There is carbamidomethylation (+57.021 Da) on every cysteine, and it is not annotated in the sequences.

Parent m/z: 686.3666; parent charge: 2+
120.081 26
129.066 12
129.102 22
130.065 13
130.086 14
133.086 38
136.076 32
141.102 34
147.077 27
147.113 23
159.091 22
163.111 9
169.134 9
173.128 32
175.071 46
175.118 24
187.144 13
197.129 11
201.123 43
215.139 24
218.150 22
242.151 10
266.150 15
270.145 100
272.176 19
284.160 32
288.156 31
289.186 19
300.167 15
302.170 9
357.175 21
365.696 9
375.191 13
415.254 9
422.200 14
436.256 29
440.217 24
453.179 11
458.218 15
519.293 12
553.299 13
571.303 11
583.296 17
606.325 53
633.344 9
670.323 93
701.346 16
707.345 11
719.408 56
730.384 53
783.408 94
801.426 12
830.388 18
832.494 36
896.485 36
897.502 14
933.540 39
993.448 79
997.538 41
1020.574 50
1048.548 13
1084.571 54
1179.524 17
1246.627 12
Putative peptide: SSLSTLISM(ox)FAAK (0.99)
PTMs: oxidation on M9 | Molecular formula: C60H102N14O20S | Theoretical neutral mass: 1370.7116 Da | Precursor error: +5.2 ppm | Share of listed intensity explained: 64% | Bonds covered: 11 of 12 | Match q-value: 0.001 | Order not fixed by the main ion series: none
Assignments:
120.081 26 immonium F
129.066 12 ?
129.102 22 y_1-H2O
130.065 13 ?
130.086 14 y_1-NH3
133.086 38 ?
136.076 32 ?
141.102 34 ?
147.077 27 a_2
147.113 23 y_1
159.091 22 ?
163.111 9 ?
169.134 9 ?
173.128 32 ?
175.071 46 b_2
175.118 24 ?
187.144 13 internal-TL-CO
197.129 11 internal-TL-H2O
201.123 43 y_2-NH3
215.139 24 internal-TL
218.150 22 y_2
242.151 10 ?
266.150 15 ?
270.145 100 b_3-H2O
272.176 19 ?
284.160 32 internal-LST-H2O
288.156 31 b_3
289.186 19 y_3
300.167 15 ?
302.170 9 internal-LST
357.175 21 b_4-H2O
365.696 9 ?
375.191 13 b_4
415.254 9 internal-LSTL
422.200 14 ?
436.256 29 y_4
440.217 24 ?
453.179 11 internal-SM(ox)FA
458.218 15 ?
519.293 12 y_5-CH4SO
553.299 13 ?
571.303 11 ?
583.296 17 y_5
606.325 53 y_6-CH4SO
633.344 9 ?
670.323 93 y_6
701.346 16 ?
707.345 11 ?
719.408 56 y_7-CH4SO
730.384 53 ?
783.408 94 y_7
801.426 12 ?
830.388 18 ?
832.494 36 y_8-CH4SO
896.485 36 y_8
897.502 14 ?
933.540 39 y_9-CH4SO
993.448 79 ?
997.538 41 y_9
1020.574 50 y_10-CH4SO
1048.548 13 ?
1084.571 54 y_10
1179.524 17 ?
1246.627 12 ?

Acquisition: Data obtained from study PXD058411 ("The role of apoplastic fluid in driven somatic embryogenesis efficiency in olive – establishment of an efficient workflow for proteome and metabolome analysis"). Material from Olea europaea subsp. europaea was analysed. Sample conditions: strain: cultivar Galega vulgar, embryogenic line; material: conditioned culture medium (secretome). Proteolytic enzyme: trypsin. Which instrument? Orbitrap Exploris 240.